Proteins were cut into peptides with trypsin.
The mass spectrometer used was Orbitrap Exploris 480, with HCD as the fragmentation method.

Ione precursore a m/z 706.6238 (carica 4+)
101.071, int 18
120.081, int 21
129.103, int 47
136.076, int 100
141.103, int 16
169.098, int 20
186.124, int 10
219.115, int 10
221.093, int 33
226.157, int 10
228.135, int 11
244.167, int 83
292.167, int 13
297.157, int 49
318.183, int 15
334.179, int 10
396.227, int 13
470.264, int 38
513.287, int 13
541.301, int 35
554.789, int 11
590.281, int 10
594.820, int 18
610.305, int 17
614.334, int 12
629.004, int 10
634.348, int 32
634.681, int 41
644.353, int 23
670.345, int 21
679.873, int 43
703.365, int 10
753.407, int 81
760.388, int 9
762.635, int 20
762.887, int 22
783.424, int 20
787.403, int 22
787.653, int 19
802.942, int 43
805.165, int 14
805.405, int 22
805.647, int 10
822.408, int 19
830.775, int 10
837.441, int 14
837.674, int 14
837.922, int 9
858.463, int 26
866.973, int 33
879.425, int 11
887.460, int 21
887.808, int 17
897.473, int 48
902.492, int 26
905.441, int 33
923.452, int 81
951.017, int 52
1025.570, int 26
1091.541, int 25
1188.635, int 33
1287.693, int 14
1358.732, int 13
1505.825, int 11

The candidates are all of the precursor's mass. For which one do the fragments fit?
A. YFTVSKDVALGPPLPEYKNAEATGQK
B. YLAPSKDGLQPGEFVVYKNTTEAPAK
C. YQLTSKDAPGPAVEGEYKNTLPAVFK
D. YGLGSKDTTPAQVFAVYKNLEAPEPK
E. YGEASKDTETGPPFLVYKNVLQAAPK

D; YGLGSKDTTPAQVFAVYKNLEAPEPK.

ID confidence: 0.99
Fragment ions:
mz,ion
101.071,Q immonium
120.081,F immonium
129.103,y1-18
136.076,Y immonium
141.103,internal-PA-28
169.098,internal-PA
219.115,internal-FA
221.093,b2
226.157,y2-18
228.135,internal-QV
244.167,y2
292.167,internal-YK
297.157,internal-PAQ
318.183,internal-VFA
334.179,b3
396.227,internal-PAQV
470.264,y4
513.287,y9^2
541.301,y5
594.820,y10^2
610.305,b12^2
614.334,internal-PAQVFA
634.348,y17^3
634.681,y17^3 isotope
644.353,y11^2
670.345,y6
679.873,y12^2
753.407,y13^2
783.424,y7
802.942,y14^2
822.408,b8
830.775,y23^3
858.463,y15-17^2
866.973,y15^2
897.473,y8
902.492,y16^2
905.441,b9-18
923.452,b9
951.017,y17^2
1025.570,y9
1091.541,b11
1188.635,y10
1287.693,y11
1358.732,y12